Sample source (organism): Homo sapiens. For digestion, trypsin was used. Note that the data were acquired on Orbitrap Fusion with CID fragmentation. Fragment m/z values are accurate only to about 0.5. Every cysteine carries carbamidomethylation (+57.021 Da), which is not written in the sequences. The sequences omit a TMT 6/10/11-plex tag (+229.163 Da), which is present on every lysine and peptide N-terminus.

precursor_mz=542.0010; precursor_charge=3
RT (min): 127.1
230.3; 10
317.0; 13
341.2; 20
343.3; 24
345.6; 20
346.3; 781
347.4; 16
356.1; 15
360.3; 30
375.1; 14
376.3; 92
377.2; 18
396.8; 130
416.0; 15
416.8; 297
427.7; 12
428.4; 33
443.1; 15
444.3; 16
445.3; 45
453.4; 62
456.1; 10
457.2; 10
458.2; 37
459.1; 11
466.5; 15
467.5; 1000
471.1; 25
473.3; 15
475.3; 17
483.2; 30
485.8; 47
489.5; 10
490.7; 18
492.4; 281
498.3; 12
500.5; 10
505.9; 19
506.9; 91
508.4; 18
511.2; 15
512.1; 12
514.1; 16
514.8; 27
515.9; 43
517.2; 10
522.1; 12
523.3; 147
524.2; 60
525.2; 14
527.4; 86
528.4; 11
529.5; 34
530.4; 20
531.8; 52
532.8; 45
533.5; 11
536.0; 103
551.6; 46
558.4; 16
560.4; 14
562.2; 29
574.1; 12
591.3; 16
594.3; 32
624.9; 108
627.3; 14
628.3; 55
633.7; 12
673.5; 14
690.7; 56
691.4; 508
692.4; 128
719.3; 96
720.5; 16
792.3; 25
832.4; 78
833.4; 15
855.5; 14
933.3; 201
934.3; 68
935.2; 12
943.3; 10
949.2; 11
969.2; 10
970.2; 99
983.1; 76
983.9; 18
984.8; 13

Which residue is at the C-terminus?
K = lysine.

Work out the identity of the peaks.
376.3 is y1+, 523.3 is y2+, 594.3 is y3+, 691.4 is y4+, 346.3 is y4++, 792.3 is y5+, 396.8 is y5++, 453.4 is y6++, 492.4 is b2+, 719.3 is b4+, 832.4 is b5+, 416.8 is b5++, 933.3 is b6+, 467.5 is b6++, 515.9 is b7++, 624.9 is b9++, 458.2 is b6-H2O++, 506.9 is b7-H2O++, 536.0 is prec-H2O+++, 377.2 is y1+ isotope, 524.2 is y2+ isotope, 692.4 is y4+ isotope, 720.5 is b4+ isotope, 833.4 is b5+ isotope, 934.3 is b6+ isotope

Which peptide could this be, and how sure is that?
YVVQITPAFK [99%]

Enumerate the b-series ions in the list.
b2, b4, b5, b6, b7 and b9.

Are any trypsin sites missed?
Missed cleavages: none.

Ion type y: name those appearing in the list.
y1, y2, y3, y4, y5 and y6.

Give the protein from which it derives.
Putative nucleotidyltransferase MAB21L1 (MAB21L1, Q13394), residues 166 to 175; number of other genes with the same peptide: 1.